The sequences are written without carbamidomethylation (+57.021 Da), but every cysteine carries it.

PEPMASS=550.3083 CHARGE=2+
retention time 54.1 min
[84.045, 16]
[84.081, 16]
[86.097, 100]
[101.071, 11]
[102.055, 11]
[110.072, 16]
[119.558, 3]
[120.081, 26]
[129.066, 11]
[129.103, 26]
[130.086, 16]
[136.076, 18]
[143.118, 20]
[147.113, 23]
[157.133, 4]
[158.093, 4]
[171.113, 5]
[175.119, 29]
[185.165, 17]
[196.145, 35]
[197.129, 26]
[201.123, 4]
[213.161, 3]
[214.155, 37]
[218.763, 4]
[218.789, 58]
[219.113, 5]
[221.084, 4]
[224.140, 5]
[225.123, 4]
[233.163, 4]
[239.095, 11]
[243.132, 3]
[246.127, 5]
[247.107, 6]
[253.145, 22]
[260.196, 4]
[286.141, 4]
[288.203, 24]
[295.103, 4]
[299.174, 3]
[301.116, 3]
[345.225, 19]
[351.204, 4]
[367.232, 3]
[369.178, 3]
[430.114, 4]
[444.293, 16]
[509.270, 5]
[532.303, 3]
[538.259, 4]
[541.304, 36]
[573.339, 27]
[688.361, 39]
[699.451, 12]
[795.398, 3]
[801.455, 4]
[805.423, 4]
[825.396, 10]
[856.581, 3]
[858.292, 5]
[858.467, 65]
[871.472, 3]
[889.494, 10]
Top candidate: QIGLDEVGLR
Estimated confidence: 99%
Lower-ranked matches: n/a
Modified residues: none
Molecular formula: C47H82N14O16
Theoretical neutral mass: 1098.6033 Da
Matched intensity: 52%
Bonds covered: 8 of 9
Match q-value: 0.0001
Observed mass: 1098.602 Da
Stretches of unproven order: Q1-I2
Interpreted peaks: 84.045: Imm-E-18 | 86.097: Imm-L/I | 101.071: a_1 | 102.055: Imm-E | 143.118: int IG-28 | 158.093: y_1-17 | 171.113: int IG | 175.119: y_1 | 214.155: a_2 | 224.140: b_2-18 | 225.123: b_2-17 | 286.141: int GLD | 288.203: y_2 | 299.174: b_3 | 345.225: y_3 | 444.293: y_4 | 509.270: b_5-18 | 541.304: parent-18^2+ | 573.339: y_5 | 688.361: y_6 | 795.398: b_8-17 | 801.455: y_7 | 858.467: y_8

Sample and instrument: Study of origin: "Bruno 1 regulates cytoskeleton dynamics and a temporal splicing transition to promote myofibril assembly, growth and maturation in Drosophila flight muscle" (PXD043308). This sample is of Drosophila melanogaster origin. The protease used was trypsin. Spectra were acquired by HCD fragmentation; the instrument was Q Exactive HF.